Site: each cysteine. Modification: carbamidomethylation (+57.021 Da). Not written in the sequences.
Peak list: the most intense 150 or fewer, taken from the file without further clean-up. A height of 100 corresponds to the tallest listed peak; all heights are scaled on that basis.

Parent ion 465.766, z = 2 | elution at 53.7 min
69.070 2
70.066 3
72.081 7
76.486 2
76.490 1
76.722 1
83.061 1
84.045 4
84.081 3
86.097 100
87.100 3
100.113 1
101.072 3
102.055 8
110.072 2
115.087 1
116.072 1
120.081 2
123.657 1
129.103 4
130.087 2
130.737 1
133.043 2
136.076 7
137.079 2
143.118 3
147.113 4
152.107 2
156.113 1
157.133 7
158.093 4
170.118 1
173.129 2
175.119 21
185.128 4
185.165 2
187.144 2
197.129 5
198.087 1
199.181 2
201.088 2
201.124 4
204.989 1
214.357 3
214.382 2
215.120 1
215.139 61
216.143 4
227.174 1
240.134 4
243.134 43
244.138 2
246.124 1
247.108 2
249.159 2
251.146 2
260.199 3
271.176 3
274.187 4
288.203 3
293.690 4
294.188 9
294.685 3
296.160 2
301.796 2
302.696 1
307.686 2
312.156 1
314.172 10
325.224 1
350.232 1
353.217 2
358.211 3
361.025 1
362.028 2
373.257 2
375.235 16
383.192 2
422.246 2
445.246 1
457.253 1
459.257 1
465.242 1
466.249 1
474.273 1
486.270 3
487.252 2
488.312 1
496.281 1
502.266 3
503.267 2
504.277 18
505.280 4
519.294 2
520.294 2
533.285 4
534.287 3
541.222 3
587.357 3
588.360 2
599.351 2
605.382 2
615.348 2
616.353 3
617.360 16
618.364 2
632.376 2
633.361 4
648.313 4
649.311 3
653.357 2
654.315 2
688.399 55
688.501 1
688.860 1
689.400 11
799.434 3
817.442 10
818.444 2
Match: LEALESLR 99%
Matched intensity: 70%
Bonds covered: 7 of 7
Neutral mass: 929.517 Da
Ions assigned: [(84.045, "immonium E-H2O"), (86.097, "immonium L/I"), (87.100, "immonium L/I iso1"), (102.055, "immonium E"), (157.133, "internal-AL-CO"), (158.093, "y1-NH3"), (173.129, "internal-SL-CO"), (175.119, "y1"), (185.128, "internal-AL"), (201.088, "internal-EA"), (201.124, "internal-SL"), (215.139, "a2"), (216.143, "a2 iso1"), (243.134, "b2"), (244.138, "b2 iso1"), (271.176, "y2-NH3"), (288.203, "y2"), (296.160, "b3-H2O"), (314.172, "b3"), (358.211, "y3-NH3"), (375.235, "y3"), (457.253, "precursor-NH3++"), (486.270, "y4-H2O"), (487.252, "y4-NH3"), (504.277, "y4"), (505.280, "y4 iso1"), (599.351, "y5-H2O"), (617.360, "y5"), (618.364, "y5 iso1"), (688.399, "y6"), (689.400, "y6 iso1"), (799.434, "y7-H2O"), (817.442, "y7"), (818.444, "y7 iso1")]

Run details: Species listed for the study: Bos taurus and Mus musculus. Digest: trypsin. The measurements used Q Exactive HF as the mass spectrometer and HCD for fragmentation.